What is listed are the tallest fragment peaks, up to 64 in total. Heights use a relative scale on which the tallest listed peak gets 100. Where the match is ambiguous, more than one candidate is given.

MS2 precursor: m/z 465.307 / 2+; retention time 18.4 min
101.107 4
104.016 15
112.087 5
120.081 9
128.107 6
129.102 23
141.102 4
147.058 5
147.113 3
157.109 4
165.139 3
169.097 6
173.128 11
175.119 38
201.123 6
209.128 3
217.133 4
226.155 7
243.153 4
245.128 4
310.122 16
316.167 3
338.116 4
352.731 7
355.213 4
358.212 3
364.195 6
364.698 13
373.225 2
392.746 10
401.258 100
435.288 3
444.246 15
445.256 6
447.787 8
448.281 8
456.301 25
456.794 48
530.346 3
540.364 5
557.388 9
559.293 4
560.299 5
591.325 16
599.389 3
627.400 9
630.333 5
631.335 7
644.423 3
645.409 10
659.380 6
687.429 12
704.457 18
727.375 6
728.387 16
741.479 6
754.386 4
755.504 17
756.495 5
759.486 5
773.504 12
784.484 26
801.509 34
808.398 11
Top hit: KPFLLRR
ID confidence: secure
Modifications: none | Explained intensity: 57% | Cleavages seen: 5 of 6 | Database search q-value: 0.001 | Source protein: Non-specific serine/threonine protein kinase (Amuc_1769, B2UMN1) | Residues: 910-916 | Protein's organism: Akkermansia muciniphila | Measured neutral mass: 928.599 Da | Specificity: one end was not made by the enzyme
Fragment annotation: 101.107 is a1, 112.087 is Imm-R-NH3, 120.081 is Imm-F, 157.109 is y1-H2O, 175.119 is y1, 209.128 is b2-NH3, 217.133 is int(PF-CO), 226.155 is b2, 245.128 is int(PF), 352.731 is y5++, 355.213 is b3-H2O, 358.212 is int(PFL), 373.225 is b3, 392.746 is y6-NH3++, 401.258 is y6++, 456.301 is precursor-H2O++, 456.794 is precursor-NH3++, 530.346 is int(FLLR), 540.364 is y4-NH3, 557.388 is y4, 599.389 is b5, 627.400 is int(PFLLR), 687.429 is y5-NH3, 704.457 is y5, 784.484 is y6-NH3, 801.509 is y6

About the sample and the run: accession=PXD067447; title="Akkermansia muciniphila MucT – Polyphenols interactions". This sample is of Akkermansia muciniphila ATCC BAA-835 origin. Sample conditions: strain: MucT (ATCC BAA-835); material: cells; medium: basal medium; treatment: vehicle control; time: 21 h. Proteolysis was carried out with trypsin. Setup: Orbitrap Exploris 480, HCD.